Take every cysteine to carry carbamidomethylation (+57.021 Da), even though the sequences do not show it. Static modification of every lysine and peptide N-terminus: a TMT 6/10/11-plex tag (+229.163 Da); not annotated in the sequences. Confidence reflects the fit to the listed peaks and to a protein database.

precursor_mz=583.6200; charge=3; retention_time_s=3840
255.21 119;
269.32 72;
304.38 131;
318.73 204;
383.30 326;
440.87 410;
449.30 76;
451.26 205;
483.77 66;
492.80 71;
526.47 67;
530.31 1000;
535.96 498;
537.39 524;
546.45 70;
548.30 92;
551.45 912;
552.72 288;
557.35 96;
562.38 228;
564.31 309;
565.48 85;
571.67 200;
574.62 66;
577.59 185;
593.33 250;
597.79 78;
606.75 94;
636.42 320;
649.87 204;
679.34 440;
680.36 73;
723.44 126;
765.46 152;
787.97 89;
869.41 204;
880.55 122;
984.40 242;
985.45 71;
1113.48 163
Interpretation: HGIVEDW[Trp->Kynurenin]DLM[Oxidation]ER
P(correct): 90%
Mods: oxidation to kynurenine on W7 and oxidation on M10; Monoisotopic mass: 1747.8402 Da; Backbone bonds with an ion: 9 of 11; Species: Homo sapiens; Neutral mass: 1747.838 Da
Annotation:
* 269.32 = b3 2+
* 304.38 = y2
* 318.73 = b4 2+
* 383.30 = b5 2+
* 440.87 = b6 2+
* 451.26 = y3
* 483.77 = y7-H2O 2+
* 492.80 = y7 2+
* 535.96 = b7 2+
* 537.39 = b3
* 546.45 = y4-H2O
* 548.30 = y8-H2O 2+
* 557.35 = y8 2+
* 564.31 = y4
* 565.48 = y4 isotope
* 593.33 = b8 2+
* 597.79 = y9-H2O 2+
* 606.75 = y9 2+
* 636.42 = b4
* 649.87 = b9 2+
* 679.34 = y5
* 680.36 = y5 isotope
* 723.44 = b10 2+
* 765.46 = b5
* 787.97 = b11 2+
* 869.41 = y6
* 880.55 = b6
* 984.40 = y7
* 985.45 = y7 isotope
* 1113.48 = y8

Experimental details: The sample was prepared from Homo sapiens. Conditions of this sample: fraction: 17. The digesting enzyme was trypsin. Instrument and fragmentation method: Orbitrap Fusion Lumos, CID. The fragment scans are low resolution (about ±0.5 m/z).